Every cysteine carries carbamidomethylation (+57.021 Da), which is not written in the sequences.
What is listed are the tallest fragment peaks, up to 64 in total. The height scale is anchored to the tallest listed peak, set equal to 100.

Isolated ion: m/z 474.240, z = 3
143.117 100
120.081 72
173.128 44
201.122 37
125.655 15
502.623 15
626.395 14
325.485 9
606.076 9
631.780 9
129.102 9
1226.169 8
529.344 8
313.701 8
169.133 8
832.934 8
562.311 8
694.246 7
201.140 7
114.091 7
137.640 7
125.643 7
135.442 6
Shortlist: no reliable match

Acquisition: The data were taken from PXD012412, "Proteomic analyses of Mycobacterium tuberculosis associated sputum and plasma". Organisms in this study: Mycobacterium tuberculosis and Homo sapiens. Sample conditions: extract: FASP tryptic digest. Proteins were digested with trypsin. Tandem mass spectra were obtained on Q Exactive by means of HCD fragmentation.